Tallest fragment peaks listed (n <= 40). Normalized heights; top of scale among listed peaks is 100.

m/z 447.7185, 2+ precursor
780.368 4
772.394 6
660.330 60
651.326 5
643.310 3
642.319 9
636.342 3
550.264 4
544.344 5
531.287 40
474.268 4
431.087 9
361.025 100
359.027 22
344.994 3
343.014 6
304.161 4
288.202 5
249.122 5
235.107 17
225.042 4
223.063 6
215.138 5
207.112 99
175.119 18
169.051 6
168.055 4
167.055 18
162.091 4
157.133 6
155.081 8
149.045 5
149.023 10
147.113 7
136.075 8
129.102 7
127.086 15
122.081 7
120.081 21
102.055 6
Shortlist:
* SFEGGLER, confident
Molecular formula: C38H59N11O14 | Calculated monoisotopic mass: 893.4243 Da | Backbone bonds with an ion: 5 of 7 | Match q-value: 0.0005 | Residues the ladder does not order: S1-F2, G5-L6
Interpreted peaks:
780.368 4 unknown
772.394 6 unknown
660.330 60 y6+
651.326 5 unknown
643.310 3 unknown
642.319 9 y6-H2O+
636.342 3 unknown
550.264 4 unknown
544.344 5 unknown
531.287 40 y5+
474.268 4 y4+
431.087 9 unknown
361.025 100 unknown
359.027 22 unknown
344.994 3 unknown
343.014 6 unknown
304.161 4 y2+
288.202 5 unknown
249.122 5 unknown
235.107 17 b2+
225.042 4 unknown
223.063 6 unknown
215.138 5 unknown
207.112 99 a2+
175.119 18 y1+
169.051 6 unknown
168.055 4 unknown
167.055 18 unknown
162.091 4 unknown
157.133 6 unknown
155.081 8 unknown
149.045 5 unknown
149.023 10 unknown
147.113 7 unknown
136.075 8 unknown
129.102 7 unknown
127.086 15 unknown
122.081 7 unknown
120.081 21 F immonium
102.055 6 E immonium

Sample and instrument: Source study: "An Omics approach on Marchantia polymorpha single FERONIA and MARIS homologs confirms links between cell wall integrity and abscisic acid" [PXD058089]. The sample comes from Marchantia polymorpha. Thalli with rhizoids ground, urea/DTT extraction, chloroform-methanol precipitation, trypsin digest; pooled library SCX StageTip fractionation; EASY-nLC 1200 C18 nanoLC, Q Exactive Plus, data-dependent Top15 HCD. Experimental condition: run type: fraction series; material: thallus with rhizoids; pooled conditions: Tak-1, Tak-2, Mpfer-1, Mpmri-1; extract: strong cation exchange fractionation; fraction: SCX fraction 6. The enzyme used for digestion was trypsin. Mass spectrometer: Q Exactive Plus. Fragmentation method: HCD.